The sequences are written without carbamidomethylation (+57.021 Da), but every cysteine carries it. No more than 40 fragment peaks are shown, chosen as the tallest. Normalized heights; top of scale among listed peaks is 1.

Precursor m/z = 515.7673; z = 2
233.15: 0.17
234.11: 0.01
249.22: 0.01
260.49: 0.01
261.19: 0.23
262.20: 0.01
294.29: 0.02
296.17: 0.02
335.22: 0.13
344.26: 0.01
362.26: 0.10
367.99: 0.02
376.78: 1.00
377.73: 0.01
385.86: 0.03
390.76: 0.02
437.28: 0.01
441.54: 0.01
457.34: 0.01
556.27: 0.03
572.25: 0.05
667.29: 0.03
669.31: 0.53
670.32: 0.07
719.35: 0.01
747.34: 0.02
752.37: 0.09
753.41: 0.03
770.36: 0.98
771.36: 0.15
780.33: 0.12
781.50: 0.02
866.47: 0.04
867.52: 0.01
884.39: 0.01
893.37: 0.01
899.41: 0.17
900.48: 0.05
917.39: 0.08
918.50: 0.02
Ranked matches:
- IFTPDYFK - 0.99
PTMs: none | Molecular formula: C52H71N9O13 | Calculated mass: 1029.5171 Da | Precursor mass error: +2.8 ppm | Intensity explained: 90% | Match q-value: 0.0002 | Source protein: Hydrolase (B9G79_02085, A0A1Z3ND29) | Location: 31-38 | Order not fixed by the main ion series: D5-Y6
Fragment assignments: [(233.15, "a2"), (261.19, "b2"), (294.29, "y2"), (335.22, "y5^2+"), (362.26, "b3"), (376.78, "y6-H2O^2+"), (385.86, "y6^2+"), (556.27, "b5-H2O"), (572.25, "y4"), (669.31, "y5"), (670.32, "y5 isotope"), (752.37, "y6-H2O"), (770.36, "y6"), (771.36, "y6 isotope"), (866.47, "b7-H2O"), (867.52, "b7-H2O isotope"), (884.39, "b7"), (899.41, "y7-H2O"), (917.39, "y7"), (918.50, "y7 isotope")]

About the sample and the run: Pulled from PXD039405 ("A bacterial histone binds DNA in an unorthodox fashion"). Conditions of this sample: organism: Bdellovibrio bacteriovorus; material: cells; extract: sucrose gradient top fraction (soluble cytosolic proteins); method: LTQ Orbitrap Velos, CID, 120 min stepped gradient. The protein sample was treated with trypsin for digestion. Fragmentation | CID. Fragment m/z values are accurate only to about 0.5.